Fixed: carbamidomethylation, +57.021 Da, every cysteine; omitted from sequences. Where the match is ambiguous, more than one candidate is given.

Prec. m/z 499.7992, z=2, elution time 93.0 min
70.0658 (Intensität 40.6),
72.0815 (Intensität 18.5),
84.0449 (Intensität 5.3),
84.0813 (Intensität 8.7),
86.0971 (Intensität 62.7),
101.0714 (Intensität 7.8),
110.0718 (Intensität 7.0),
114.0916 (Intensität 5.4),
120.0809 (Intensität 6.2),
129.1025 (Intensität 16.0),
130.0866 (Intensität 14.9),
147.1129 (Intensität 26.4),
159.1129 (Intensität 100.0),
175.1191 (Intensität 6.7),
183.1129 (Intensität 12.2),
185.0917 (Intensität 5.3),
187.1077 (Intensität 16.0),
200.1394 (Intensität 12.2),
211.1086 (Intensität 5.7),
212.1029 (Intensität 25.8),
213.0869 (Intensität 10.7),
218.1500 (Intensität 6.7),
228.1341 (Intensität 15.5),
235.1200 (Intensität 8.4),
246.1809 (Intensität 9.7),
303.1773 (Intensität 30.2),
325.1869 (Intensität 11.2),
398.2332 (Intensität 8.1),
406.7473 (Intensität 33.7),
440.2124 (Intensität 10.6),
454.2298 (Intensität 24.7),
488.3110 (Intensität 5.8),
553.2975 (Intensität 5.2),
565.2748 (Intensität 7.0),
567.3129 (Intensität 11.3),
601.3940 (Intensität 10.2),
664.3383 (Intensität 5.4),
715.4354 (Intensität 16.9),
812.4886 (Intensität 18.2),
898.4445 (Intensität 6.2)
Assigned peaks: 159.1129 a2, 86.0971 Imm-L/I, 70.0658 Imm-P, 406.7473 y7++, 147.1129 y1, 212.1029 internal PN, 454.2298 internal PNLE, 72.0815 Imm-V, 812.4886 y7, 715.4354 y6, 129.1025 y1-H2O, 187.1077 b2, 228.1341 internal NL, 130.0866 y1-NH3, 200.1394 internal NL-CO, 567.3129 internal PNLEI, 325.1869 internal PNL, 601.3940 y5, 246.1809 y2, 84.0813 Imm-K-NH3, 398.2332 y7-NH3++, 488.3110 y4, 84.0449 Imm-E-H2O
Candidates:
1. SVPNLEIVK (confidence 0.99)
Calculated mass: 997.5808 Da | Explained intensity: 78% | Cleavages seen: 6 of 8 | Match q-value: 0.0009 | Source protein: 26S rRNA (cytosine-C(5))-methyltransferase nsun-1 (nsun-1, Q9TYV5) | Protein positions: 152-160 | Species: Caenorhabditis elegans | Residues the ladder does not order: S1-V2, E6-I7

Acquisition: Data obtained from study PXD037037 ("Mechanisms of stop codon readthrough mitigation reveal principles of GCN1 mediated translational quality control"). Organisms in this study: Caenorhabditis elegans and Homo sapiens. Protein cleavage by trypsin. MS/MS on Q Exactive HF, fragmentation by HCD.